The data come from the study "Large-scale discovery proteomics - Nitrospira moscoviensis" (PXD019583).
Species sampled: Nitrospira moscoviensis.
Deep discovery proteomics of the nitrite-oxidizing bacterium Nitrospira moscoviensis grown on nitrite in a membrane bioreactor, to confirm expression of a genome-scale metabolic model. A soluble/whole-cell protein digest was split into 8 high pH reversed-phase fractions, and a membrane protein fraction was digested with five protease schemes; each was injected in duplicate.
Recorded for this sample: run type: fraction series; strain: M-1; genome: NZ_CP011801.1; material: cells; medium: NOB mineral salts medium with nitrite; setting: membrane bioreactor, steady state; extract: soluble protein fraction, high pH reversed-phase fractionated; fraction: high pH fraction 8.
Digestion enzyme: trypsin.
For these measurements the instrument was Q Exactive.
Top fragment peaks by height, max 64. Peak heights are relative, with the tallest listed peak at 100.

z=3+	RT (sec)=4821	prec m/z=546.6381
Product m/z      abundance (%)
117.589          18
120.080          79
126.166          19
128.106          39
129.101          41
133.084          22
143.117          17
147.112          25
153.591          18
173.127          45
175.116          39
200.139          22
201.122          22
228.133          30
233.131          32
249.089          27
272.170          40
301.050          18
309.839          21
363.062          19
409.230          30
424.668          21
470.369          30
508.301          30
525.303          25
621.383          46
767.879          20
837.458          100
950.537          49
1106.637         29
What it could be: {"VTM(+15.99)LAGVISELVHPR": "very strong, 99%"}
Formula: C72H124N20O21S; Share of listed intensity explained: 53%; Bond coverage: 10 of 14; From protein: Glycine--tRNA ligase beta subunit (glyS, A0A0K2GG37); Protein positions: 399-413
Identified fragments: a(2)+ = 173.13; y(1)+ = 175.12; b(2)+ = 201.12; internal AGV = 228.13; internal TM(+15.99) = 249.09; y(2)+ = 272.17; y(3)+ = 409.23; y(4)+ = 508.30; y(9)++ = 525.30; y(5)+ = 621.38; y(7)+ = 837.46; y(8)+ = 950.54; y(10)+ = 1106.64